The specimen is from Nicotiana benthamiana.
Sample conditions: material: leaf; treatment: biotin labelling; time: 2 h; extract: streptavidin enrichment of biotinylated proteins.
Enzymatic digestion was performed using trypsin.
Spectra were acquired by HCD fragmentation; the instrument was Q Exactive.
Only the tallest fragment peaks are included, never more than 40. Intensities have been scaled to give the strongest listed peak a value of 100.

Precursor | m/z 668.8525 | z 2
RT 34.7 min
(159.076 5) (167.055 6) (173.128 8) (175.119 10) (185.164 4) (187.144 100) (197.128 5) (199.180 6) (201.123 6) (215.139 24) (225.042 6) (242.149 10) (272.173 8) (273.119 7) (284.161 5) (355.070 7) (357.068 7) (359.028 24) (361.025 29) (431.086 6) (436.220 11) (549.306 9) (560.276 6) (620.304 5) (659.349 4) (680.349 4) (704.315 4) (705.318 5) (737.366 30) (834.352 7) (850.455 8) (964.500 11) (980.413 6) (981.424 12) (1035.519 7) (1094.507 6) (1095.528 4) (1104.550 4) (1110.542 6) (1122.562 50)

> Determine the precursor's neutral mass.
The neutral mass is 1335.690 Da, from (m/z − 1.00728) × 2.

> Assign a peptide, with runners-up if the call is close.
* TISANIGMLGTMK | 99%

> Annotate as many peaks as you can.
{"159.076": "int SA", "173.128": "int IS-CO", "187.144": "a(2)", "197.128": "b(2)-H2O", "201.123": "int IS", "215.139": "b(2)", "273.119": "int SAN", "284.161": "b(3)-H2O", "436.220": "y(4)", "549.306": "y(5)", "680.349": "y(6)", "737.366": "y(7)", "850.455": "y(8)", "964.500": "y(9)", "1035.519": "y(10)", "1104.550": "y(11)-H2O", "1122.562": "y(11)"}

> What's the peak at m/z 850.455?
What appears at m/z 850.455 is y(8), namely the last 8 residues (IGMLGTMK), charge 1+.